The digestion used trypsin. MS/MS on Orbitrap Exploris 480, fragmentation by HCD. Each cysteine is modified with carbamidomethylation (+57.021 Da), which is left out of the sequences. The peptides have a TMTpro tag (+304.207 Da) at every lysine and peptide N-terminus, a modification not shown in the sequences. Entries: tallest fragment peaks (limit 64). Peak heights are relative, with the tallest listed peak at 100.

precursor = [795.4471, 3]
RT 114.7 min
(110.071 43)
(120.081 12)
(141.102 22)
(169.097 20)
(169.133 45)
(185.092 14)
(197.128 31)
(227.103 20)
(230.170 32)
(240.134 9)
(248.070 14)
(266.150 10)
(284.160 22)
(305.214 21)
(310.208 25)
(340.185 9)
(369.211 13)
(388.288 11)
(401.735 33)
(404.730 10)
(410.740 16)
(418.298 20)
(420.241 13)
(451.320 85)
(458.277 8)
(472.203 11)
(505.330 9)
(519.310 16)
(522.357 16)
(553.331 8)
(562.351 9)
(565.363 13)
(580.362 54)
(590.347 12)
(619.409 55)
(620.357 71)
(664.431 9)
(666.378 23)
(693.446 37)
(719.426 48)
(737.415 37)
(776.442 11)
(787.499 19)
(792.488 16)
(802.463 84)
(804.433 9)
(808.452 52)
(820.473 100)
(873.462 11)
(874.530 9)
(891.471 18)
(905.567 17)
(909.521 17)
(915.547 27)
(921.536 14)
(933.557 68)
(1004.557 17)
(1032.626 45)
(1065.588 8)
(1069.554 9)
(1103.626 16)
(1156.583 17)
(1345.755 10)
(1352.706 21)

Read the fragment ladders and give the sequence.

Precursor at m/z 795.4471 and 3+, hence neutral mass 2383.319 Da.

y ions read from the C-terminal end; the starting point is water plus a proton (19.018):
y1 451.320: +432.302 = K(+304.21)
y2 580.362: +129.042 = E
y3 693.446: +113.084 = L/I
y5 909.521: +216.075 = tentatively D + T, or E + S, order unknown
y6 1069.554: +160.033 = C(+57.02)
y7 1156.583: +87.029 = S
y9 1352.706: +196.123 = tentatively P + V, order unknown
From the last y ion to the intact peptide (MH+): 1031.62 = a gap, left open

The b series is read from the N-terminus and starts from a proton (1.007):
b1 418.298: +417.291 = L/I with the terminal +304.21
b2 505.330: +87.032 = S
b3 620.357: +115.027 = D
b4 719.426: +99.069 = V
b5 820.473: +101.047 = T
b6 933.557: +113.084 = L/I
b7 1032.626: +99.069 = V

Putting the steps together: LSDVTLV[196.123]SC[216.075]LEK. This is not a full sequence. L = Leu or Ile.

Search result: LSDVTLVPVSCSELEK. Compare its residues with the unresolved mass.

Gap 196.123 -> PV (196.121)
Gap 216.075 -> SE (216.075)
The whole peptide comes to 2383.317 Da, against 2383.319 measured.

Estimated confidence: firm, 99%
Fragment assignments: 451.320 = y1, 580.362 = y2, 693.446 = y3, 909.521 = y5, 1069.554 = y6, 1156.583 = y7, 1352.706 = y9, 418.298 = b1, 505.330 = b2, 620.357 = b3, 719.426 = b4, 820.473 = b5, 933.557 = b6, 1032.626 = b7, 562.351 = y2-H2O, 802.463 = b5-H2O, 915.547 = b6-H2O, 905.567 = a6, 169.133 = int VP-CO, 197.128 = int VP, 248.070 = int SC, 266.150 = int PVS-H2O, 284.160 = int PVS, 305.214 = whole tag